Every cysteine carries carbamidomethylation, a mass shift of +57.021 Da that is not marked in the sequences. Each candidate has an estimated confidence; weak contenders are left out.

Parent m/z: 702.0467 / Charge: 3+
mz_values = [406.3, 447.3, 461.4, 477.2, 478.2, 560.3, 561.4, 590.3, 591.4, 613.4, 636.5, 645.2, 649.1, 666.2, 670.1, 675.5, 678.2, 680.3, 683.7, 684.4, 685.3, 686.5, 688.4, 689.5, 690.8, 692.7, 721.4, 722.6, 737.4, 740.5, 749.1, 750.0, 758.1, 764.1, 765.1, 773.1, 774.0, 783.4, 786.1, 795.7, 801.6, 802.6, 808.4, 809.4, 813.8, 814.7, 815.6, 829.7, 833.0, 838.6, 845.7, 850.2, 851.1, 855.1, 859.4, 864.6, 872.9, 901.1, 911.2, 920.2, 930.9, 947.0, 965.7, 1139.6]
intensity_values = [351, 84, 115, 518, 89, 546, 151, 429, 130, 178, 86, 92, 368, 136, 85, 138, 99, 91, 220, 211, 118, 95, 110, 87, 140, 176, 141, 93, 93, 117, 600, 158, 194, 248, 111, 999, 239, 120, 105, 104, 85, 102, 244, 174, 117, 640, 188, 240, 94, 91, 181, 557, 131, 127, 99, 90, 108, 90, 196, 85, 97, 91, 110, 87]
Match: VAIYLPTSPVAIASMLACAR 0.99
Calculated mass: 2103.1221 Da; Intensity explained: 58%; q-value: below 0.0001
Ions assigned:
m/z 406.3: y3
m/z 447.3: b4
m/z 477.2: y4
m/z 478.2: y4 13C
m/z 560.3: b5
m/z 561.4: b5 13C
m/z 590.3: y5
m/z 591.4: y5 13C
m/z 613.4: b12(2+)
m/z 649.1: b13(2+)
m/z 692.7: b14(2+)
m/z 721.4: y6
m/z 740.5: b7-H2O
m/z 749.1: b15-H2O(2+)
m/z 758.1: b15(2+)
m/z 773.1: y15(2+)
m/z 808.4: y7
m/z 814.7: b16(2+)
m/z 829.7: y16(2+)
m/z 850.2: b17(2+)
m/z 911.2: y17(2+)
m/z 965.7: b19(2+)

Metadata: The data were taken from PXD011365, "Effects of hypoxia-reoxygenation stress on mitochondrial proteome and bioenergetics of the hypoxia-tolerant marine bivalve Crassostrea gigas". The sample analysed here came from Magallana gigas. Conditions of this sample: material: gill mitochondria; extract: phosphoprotein-enriched mitochondrial proteins. Digestion enzyme: trypsin. Fragmentation by CID. Expect fragment mass errors of up to 0.5 m/z.